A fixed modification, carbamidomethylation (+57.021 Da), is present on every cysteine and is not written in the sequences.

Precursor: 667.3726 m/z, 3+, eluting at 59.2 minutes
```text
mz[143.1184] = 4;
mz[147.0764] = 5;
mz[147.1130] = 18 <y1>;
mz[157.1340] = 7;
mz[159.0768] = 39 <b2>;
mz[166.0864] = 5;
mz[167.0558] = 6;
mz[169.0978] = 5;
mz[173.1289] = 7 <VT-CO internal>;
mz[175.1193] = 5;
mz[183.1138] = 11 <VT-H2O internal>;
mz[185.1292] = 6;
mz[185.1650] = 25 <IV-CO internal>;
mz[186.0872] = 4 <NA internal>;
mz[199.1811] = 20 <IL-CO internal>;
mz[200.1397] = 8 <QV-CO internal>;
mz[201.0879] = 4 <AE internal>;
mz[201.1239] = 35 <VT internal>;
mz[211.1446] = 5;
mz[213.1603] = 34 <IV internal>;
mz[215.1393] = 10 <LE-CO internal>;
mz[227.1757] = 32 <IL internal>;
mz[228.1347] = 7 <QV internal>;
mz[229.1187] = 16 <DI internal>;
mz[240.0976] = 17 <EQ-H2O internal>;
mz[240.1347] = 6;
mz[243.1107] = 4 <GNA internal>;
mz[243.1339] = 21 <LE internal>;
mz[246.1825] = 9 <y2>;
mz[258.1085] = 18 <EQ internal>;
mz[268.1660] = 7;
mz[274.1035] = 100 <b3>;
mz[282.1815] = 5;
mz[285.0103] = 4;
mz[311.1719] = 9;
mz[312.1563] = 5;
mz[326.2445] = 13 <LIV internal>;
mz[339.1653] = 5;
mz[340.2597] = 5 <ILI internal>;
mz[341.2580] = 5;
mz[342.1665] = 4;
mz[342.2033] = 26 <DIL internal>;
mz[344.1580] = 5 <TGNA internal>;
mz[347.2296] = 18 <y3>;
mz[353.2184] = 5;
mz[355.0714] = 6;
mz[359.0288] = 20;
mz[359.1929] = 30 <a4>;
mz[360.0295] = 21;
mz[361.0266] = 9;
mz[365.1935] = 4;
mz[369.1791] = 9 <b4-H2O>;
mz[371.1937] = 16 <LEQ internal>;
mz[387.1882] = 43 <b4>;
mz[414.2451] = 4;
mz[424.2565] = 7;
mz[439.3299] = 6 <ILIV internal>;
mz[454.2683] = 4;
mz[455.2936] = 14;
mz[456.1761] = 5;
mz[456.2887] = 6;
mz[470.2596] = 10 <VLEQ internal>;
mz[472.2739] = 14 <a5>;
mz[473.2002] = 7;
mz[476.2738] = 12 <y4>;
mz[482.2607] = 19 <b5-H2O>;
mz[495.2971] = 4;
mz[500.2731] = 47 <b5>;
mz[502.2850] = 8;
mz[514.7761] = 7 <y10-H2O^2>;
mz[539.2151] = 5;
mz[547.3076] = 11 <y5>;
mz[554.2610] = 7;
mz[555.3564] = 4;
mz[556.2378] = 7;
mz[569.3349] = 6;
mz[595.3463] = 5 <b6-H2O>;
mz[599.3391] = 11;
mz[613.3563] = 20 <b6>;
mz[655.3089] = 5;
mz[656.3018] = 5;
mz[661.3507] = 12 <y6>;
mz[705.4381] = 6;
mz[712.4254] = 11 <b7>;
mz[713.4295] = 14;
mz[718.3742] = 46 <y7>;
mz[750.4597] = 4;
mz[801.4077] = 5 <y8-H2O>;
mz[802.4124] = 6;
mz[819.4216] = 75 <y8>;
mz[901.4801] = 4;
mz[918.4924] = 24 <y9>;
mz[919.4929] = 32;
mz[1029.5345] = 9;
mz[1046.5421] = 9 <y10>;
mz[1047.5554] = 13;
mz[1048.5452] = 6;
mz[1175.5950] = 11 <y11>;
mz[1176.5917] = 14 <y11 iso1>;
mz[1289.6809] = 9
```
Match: SADILIVLEQVTGNAETVK [firm]
Elemental formula: C87H150N22O31
Theoretical neutral mass: 1999.0837 Da
Matched intensity: 72%
Cleavages seen: 17 of 18
Observed mass: 1999.096 Da

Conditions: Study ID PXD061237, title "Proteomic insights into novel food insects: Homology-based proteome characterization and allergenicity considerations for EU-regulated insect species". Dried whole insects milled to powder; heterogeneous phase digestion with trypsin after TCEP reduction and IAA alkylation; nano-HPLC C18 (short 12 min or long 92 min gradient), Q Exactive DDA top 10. Digestion was done with trypsin. Measurements were performed with Q Exactive HF as the instrument.